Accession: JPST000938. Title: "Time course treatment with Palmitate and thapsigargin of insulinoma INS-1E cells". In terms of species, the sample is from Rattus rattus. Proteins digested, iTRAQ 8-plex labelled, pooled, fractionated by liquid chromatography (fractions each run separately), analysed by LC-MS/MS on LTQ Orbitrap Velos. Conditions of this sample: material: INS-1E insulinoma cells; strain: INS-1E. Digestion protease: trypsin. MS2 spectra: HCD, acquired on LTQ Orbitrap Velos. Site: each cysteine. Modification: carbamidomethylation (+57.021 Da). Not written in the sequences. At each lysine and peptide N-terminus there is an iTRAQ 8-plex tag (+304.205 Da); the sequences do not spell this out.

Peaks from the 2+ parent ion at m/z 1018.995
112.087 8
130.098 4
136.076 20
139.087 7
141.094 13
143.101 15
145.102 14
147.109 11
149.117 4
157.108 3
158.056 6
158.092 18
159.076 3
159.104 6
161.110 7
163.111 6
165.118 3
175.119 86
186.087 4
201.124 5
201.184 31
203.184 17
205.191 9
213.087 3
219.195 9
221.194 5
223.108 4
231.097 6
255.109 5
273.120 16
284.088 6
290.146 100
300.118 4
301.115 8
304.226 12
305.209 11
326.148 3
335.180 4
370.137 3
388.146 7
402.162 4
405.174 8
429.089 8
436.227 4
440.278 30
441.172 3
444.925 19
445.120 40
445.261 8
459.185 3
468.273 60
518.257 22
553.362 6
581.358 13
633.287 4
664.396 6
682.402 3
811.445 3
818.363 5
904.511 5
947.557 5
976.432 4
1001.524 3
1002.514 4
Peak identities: 112.087 is Imm-R-NH3, 136.076 is Imm-Y, 157.108 is y1-H2O+, 158.092 is y1-NH3+, 159.076 is GT internal, 175.119 is y1+, 186.087 is GQ internal, 213.087 is TE-H2O internal, 231.097 is TE internal, 273.120 is y2-NH3+, 290.146 is y2+, 301.115 is GQD internal, 305.209 is cleaved tag, 388.146 is y3-NH3+, 402.162 is TGQD internal, 405.174 is y3+, 440.278 is a1+, 468.273 is b1+, 518.257 is y4+, 553.362 is a2+, 581.358 is b2+, 633.287 is y5+, 664.396 is b3-H2O+, 682.402 is b3+, 811.445 is b4+, 818.363 is y7+, 976.432 is y9+
Interpretation: YLTESYGTGQDIDDR
Certainty: highly likely
Mods: only the fixed ones; Molecular formula: C80[13C]7H133N22[15N]O33; Calculated mass: 2035.9641 Da; Matched intensity: 59%; Cleavages seen: 11 of 14; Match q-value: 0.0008; Observed mass: 2035.975 Da